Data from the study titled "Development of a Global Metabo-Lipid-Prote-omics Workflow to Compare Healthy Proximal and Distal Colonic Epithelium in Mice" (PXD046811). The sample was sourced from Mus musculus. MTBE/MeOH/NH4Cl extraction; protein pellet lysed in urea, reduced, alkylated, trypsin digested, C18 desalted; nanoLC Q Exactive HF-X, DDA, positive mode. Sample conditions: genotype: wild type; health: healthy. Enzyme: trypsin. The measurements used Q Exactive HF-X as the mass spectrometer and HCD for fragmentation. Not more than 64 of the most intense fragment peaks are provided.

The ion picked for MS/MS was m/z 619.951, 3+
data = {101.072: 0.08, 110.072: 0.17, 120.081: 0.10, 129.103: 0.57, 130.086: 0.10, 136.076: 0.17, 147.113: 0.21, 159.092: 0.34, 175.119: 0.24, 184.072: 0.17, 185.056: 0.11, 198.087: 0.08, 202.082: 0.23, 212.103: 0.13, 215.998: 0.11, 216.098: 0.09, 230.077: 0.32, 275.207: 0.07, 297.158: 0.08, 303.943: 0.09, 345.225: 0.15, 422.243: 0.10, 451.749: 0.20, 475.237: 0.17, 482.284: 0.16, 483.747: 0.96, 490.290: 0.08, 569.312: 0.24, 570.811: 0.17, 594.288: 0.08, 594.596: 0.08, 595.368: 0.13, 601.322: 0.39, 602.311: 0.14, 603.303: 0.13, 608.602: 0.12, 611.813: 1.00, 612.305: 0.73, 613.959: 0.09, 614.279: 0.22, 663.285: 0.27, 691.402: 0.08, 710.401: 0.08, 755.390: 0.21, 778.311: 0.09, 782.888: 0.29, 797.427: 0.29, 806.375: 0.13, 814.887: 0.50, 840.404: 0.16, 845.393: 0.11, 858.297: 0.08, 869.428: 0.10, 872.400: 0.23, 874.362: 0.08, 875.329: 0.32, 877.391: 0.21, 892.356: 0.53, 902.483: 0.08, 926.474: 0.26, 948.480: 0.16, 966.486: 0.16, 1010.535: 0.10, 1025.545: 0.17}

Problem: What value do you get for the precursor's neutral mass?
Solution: In daltons, 1856.831, from (m/z − 1.00728) × 3.

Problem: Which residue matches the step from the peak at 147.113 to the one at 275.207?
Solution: Taking the difference yields 128.094, in agreement with lysine (K), residue mass 128.095.

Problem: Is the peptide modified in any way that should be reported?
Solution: Yes: oxidation on M13.

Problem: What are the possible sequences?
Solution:
1) NDGNYRGDPNWFM[+15.9949]KK | 99%

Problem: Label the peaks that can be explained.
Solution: 147.113: y_1, 275.207: y_2, 422.243: y_3, 569.312: y_4, 755.390: y_5, 869.428: y_6, 966.486: y_7, 483.747: y_7^2, 814.887: y_13^2, 872.400: y_14^2, 230.077: b_2, 892.356: b_8, 129.103: y_1-H2O, 130.086: y_1-NH3, 902.483: y_7-CH4SO, 451.749: y_7-CH4SO^2, 475.237: y_7-NH3^2, 782.888: y_13-CH4SO^2, 806.375: y_13-NH3^2, 840.404: y_14-CH4SO^2, 875.329: b_8-NH3, 202.082: a_2, 614.279: p-NH3^3, 212.103: int(PN), 120.081: immonium F, 136.076: immonium Y, 159.092: immonium W
Likely co-fragmented peptide: QSVESDIHGLR, charge 2, m/z 620.82; its peaks: 175.119: y_1, 216.098: b_2, 345.225: y_3, 482.284: y_4, 595.368: y_5, 797.427: y_7, 926.474: y_8, 1025.545: y_9